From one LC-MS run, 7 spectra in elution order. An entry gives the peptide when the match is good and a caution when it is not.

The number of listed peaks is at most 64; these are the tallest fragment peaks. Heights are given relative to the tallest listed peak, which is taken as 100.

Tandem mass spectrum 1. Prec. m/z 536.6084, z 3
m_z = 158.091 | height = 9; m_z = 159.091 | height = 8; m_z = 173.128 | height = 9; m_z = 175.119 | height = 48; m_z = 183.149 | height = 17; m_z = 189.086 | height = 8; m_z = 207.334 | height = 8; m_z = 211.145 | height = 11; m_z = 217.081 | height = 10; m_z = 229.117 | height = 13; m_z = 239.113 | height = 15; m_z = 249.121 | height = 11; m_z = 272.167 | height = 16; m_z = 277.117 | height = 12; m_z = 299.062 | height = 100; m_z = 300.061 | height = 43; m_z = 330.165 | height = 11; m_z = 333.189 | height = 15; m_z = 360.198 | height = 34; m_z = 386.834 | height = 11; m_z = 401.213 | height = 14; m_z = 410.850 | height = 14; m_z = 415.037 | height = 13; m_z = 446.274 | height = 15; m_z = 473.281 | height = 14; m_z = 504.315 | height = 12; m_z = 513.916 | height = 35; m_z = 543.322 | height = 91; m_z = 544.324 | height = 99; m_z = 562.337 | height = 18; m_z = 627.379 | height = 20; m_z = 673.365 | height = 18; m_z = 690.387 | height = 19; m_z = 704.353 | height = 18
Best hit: TDLVDAATFEALGQR as its M+1 isotope, very high, 99%
Modifications: none | Backbone bonds with an ion: 7 of 14 | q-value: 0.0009 | Protein match: CobW C-terminal domain-containing protein (PA4604, Q9HVI5) | Species: Pseudomonas aeruginosa | Stretches of unproven order: T1-D2, V4-F9, G13-Q14
Matched peaks: 158.091 (y1-NH3+), 175.119 (y1+), 189.086 (a2+), 217.081 (b2+), 330.165 (b3+), 360.198 (y3+), 473.281 (y4+), 544.324 (y5+), 673.365 (y6+)

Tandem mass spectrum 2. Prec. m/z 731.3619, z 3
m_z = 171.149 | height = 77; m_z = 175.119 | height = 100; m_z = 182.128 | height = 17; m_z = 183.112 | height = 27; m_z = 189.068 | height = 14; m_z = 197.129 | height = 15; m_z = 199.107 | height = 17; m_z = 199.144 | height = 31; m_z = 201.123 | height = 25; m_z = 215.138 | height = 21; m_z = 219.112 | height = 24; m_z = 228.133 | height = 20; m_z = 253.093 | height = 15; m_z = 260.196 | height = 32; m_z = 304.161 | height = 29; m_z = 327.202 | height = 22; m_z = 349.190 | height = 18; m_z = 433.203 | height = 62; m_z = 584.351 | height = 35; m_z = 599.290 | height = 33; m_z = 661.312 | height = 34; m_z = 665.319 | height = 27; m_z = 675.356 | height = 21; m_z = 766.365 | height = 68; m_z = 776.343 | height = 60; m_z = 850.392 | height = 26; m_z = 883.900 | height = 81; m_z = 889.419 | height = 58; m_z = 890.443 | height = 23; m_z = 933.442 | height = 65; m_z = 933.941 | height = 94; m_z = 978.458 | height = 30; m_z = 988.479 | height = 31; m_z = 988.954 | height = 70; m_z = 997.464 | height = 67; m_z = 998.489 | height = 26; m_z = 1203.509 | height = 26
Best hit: VVQVGDEVEVQVLDIDEER with a sodium ion in place of a proton (+21.982 Da); the site is not settled, high, 90%
Protein match: Small ribosomal subunit protein bS1 (rpsA, Q9HZ71) | Species: Pseudomonas aeruginosa
Matched peaks: 171.149 (a2+), 175.119 (y1+), 199.144 (b2+), 228.133 (internal-VQ), 304.161 (y2+), 327.202 (b3+), 433.203 (y3+), 661.312 (y5+), 776.343 (y6+), 883.900 (y15++), 889.419 (y7+), 933.442 (y16++), 933.941 (y16++ isotope), 988.479 (y8+), 988.954 (y17-NH3++), 997.464 (y17++)

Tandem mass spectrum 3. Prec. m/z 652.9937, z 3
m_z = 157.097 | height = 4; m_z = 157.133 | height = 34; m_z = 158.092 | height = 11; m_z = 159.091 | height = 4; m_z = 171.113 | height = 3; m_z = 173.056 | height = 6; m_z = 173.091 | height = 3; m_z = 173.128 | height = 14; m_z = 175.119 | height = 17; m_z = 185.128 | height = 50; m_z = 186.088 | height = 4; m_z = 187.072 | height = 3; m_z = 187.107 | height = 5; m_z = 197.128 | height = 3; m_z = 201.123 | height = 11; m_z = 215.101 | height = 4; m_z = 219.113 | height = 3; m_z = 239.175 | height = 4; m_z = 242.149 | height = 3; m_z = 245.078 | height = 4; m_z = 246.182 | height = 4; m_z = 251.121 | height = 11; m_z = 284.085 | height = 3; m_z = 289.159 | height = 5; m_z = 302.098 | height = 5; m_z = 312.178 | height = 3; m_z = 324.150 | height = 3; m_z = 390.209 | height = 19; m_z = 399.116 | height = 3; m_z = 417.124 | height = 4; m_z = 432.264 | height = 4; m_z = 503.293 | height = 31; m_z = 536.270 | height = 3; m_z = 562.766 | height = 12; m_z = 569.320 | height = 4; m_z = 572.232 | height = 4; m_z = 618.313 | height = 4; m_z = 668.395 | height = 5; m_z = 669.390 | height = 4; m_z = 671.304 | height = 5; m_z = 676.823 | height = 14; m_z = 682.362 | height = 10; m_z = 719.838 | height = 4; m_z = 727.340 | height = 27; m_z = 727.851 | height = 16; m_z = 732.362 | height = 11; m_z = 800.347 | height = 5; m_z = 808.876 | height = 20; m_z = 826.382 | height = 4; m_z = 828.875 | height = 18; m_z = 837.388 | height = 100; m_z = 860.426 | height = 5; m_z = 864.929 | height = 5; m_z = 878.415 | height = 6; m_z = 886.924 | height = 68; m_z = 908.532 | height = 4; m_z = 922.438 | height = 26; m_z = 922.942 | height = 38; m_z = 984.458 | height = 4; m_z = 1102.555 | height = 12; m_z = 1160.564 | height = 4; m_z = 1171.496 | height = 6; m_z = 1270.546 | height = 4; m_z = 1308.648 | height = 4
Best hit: LAVGYTLDELQNDITGGR + a sodium ion in place of a proton (+21.982 Da) (site open), high, 90%
Protein match: Carbamoyl phosphate synthase large chain (carB, P38100) | Species: Pseudomonas aeruginosa
Matched peaks: 157.097 (internal-VG), 157.133 (a2+), 158.092 (y1-NH3+), 171.113 (internal-AV), 175.119 (y1+), 185.128 (b2+), 242.149 (internal-LQ), 289.159 (y3+), 390.209 (y4+), 503.293 (y5+), 562.766 (y10++), 618.313 (y6+), 676.823 (y12++), 727.340 (y13++), 732.362 (y7+), 808.876 (y14++), 828.875 (y15-NH3++), 837.388 (y15++), 860.426 (y8+), 878.415 (y16-NH3++), 886.924 (y16++), 922.438 (y17++), 922.942 (y17++ isotope), 984.458 (b9+)

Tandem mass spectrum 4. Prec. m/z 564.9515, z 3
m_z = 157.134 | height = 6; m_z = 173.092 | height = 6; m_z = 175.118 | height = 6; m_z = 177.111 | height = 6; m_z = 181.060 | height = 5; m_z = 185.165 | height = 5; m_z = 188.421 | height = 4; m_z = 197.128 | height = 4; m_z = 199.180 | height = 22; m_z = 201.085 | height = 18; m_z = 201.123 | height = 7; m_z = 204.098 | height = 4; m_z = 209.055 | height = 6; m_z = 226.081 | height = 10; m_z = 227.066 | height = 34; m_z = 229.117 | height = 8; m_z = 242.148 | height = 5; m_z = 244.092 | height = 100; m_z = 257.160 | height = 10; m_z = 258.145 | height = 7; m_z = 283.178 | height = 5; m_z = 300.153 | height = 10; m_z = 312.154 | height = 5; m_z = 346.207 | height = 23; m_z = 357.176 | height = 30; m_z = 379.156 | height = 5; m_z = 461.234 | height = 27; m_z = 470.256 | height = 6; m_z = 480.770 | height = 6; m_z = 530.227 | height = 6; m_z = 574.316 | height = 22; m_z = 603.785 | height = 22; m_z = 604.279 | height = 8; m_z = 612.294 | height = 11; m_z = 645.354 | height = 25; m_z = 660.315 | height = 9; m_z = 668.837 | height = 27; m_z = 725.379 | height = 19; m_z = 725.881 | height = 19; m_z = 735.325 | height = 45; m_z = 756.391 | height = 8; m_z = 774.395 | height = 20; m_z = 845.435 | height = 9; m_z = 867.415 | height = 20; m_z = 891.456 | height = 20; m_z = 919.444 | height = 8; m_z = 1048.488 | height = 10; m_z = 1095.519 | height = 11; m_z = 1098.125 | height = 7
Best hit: DQLIQDIAEAIDAQK plus a sodium ion in place of a proton (+21.982 Da), site not determined, high, 90%
Protein match: Probable DNA binding protein (PA3940, Q9HX76) | Species: Pseudomonas aeruginosa
Matched peaks: 173.092 (internal-AE-CO), 201.085 (internal-AE), 201.123 (internal-ID-CO), 226.081 (b2-H2O+), 227.066 (b2-NH3+), 229.117 (internal-ID), 242.148 (internal-QL), 244.092 (b2+), 257.160 (y2-H2O+), 258.145 (y2-NH3+), 300.153 (internal-AID), 346.207 (y3+), 357.176 (b3+), 379.156 (internal-IQD(na)), 461.234 (y4+), 470.256 (b4+), 574.316 (y5+), 603.785 (y11-NH3++), 612.294 (y11++), 645.354 (y6+), 668.837 (y12++), 725.379 (y13++), 725.881 (y13++ isotope), 735.325 (b6+), 756.391 (y7-H2O+), 774.395 (y7+), 845.435 (y8+), 891.456 (a8+), 919.444 (b8+), 1048.488 (b9+), 1095.519 (y10+)

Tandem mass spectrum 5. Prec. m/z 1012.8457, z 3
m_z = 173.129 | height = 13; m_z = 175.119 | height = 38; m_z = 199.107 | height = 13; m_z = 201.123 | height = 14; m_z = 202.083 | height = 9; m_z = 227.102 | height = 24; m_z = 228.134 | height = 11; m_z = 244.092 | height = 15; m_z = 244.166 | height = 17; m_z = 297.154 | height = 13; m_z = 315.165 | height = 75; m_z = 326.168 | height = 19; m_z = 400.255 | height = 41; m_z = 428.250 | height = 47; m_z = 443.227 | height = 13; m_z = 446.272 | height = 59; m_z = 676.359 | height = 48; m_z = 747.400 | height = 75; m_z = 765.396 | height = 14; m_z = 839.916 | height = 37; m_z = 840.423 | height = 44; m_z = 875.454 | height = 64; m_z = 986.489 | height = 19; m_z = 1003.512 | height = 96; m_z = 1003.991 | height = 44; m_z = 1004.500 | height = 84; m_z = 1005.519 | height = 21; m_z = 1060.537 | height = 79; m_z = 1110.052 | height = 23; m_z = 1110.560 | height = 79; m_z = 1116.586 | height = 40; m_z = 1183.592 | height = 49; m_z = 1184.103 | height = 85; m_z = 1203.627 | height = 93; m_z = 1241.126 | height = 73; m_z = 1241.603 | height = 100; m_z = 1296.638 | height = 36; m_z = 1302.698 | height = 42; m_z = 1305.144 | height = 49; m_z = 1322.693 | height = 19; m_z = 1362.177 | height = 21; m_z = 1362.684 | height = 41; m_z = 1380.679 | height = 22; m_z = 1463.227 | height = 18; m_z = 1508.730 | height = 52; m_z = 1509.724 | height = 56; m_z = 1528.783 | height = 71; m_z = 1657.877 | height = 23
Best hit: ISNLQDFVLNVDQPEVSLQQATESALR with a sodium ion in place of a proton (+21.982 Da); the site is not settled, high, 90%
Protein match: Protein HflK (hflK, Q9HUM2) | Species: Pseudomonas aeruginosa
Matched peaks: 173.129 (a2+), 175.119 (y1+), 199.107 (internal-PE-CO), 201.123 (b2+), 202.083 (internal-SN), 227.102 (internal-PE), 228.134 (internal-NL), 244.092 (internal-QD), 297.154 (b3-H2O+), 315.165 (b3+), 326.168 (internal-PEV), 400.255 (a4+), 428.250 (b4+), 443.227 (internal-SNLQ), 446.272 (y4+), 676.359 (y6+), 747.400 (y7+), 875.454 (y8+), 986.489 (y9-NH3+), 1003.512 (y9+), 1003.991 (y18++), 1004.500 (y18++ isotope), 1060.537 (y19++), 1110.052 (y20++), 1116.586 (y10+), 1183.592 (y21++), 1184.103 (y21++ isotope), 1203.627 (y11+), 1241.126 (y22++), 1296.638 (y23-NH3++), 1302.698 (y12+), 1305.144 (y23++), 1362.684 (b12-H2O+), 1380.679 (b12+), 1508.730 (b13+), 1509.724 (b13+ isotope), 1528.783 (y14+)

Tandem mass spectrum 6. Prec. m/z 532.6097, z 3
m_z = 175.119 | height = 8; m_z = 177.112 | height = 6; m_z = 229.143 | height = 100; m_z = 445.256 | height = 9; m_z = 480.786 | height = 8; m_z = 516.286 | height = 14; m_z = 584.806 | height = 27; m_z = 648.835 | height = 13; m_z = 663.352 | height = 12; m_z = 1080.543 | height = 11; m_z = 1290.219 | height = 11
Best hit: ADIQEVIAAFAQAAR, carrying a sodium ion in place of a proton (+21.982 Da) at an undetermined site, low, 40%; else other, low, 60%
Matched peaks: 175.119 (y1+), 445.256 (y4+), 516.286 (y5+), 584.806 (y11++), 648.835 (y12++), 663.352 (y6+), 1080.543 (b10+)

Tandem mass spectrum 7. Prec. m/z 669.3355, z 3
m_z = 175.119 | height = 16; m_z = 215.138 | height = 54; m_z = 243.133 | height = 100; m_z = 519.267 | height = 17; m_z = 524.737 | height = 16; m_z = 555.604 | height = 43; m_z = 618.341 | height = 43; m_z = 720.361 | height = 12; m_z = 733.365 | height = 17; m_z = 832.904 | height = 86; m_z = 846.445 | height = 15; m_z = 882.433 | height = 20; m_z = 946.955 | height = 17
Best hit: IEVPEIAEQLIDVMAAAR plus a calcium ion in place of two protons (+37.947 Da), site not determined, low, 40%; else other, low, 60%
Matched peaks: 175.119 (y1+), 215.138 (a2+), 243.133 (b2+), 519.267 (y5+), 555.604 (y15+++), 618.341 (y6+), 733.365 (y7+), 832.904 (y15++), 846.445 (y8+), 882.433 (y16++), 946.955 (y17++)

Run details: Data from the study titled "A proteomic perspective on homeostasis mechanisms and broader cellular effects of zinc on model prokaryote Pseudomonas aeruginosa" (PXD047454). Biological source: Pseudomonas aeruginosa PAO1. Recorded for this sample: material: cells; medium: M9 minimal medium; time: 16 h (mid-log phase). Protein cleavage by trypsin. The mass spectrometer used for acquisition was Q Exactive.